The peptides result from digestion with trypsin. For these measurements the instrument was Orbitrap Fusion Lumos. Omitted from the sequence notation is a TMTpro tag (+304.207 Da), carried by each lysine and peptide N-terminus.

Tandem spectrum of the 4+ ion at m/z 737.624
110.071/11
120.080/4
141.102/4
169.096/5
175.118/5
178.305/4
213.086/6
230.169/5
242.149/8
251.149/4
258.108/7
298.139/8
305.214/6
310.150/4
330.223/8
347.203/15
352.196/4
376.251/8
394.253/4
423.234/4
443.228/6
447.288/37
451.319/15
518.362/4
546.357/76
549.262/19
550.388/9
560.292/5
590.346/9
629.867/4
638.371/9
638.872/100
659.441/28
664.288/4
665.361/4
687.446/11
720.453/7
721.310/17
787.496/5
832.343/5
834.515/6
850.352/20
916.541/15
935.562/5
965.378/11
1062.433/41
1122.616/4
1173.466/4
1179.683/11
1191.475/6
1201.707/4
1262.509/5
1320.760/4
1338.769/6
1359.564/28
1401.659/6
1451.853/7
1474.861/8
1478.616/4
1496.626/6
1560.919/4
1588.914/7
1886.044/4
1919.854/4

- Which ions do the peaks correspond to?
  175.118 y1 | 347.203 y3 | 549.262 y5 | 664.288 y6 | 721.310 y7 | 850.352 y8 | 965.378 y9 | 1062.433 y10 | 1191.475 y11 | 1262.509 y12 | 1359.564 y13 | 1496.626 y14 | 376.251 b1 | 447.288 b2 | 546.357 b3 | 659.441 b4 | 787.496 b5 | 916.541 b6 | 1201.707 b9 | 1338.769 b10 | 1451.853 b11 | 1588.914 b12 | 1886.044 b15 | 832.343 y8-H2O | 1173.466 y11-H2O | 1478.616 y14-H2O | 1320.760 b10-H2O | 518.362 a3 | 1560.919 a12 | 141.102 PA-CO internal | 169.096 PA internal | 213.086 PD internal | 242.149 LQ internal | 251.149 HL internal | 258.108 QE internal | 298.139 PAE internal | 310.150 ATH internal | 352.196 THL internal | 423.234 LATH internal | 110.071 immonium H | 305.214 intact tag

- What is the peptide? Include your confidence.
  AAVLQELATHLHPAEPDEGDSDATR, 99%

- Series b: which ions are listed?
  b1, b2, b3, b4, b5, b6, b9, b10, b11, b12 and b15.

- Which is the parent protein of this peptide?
  LRAT domain containing 1 (Lratd2, D3YXJ5), residues 263 to 287.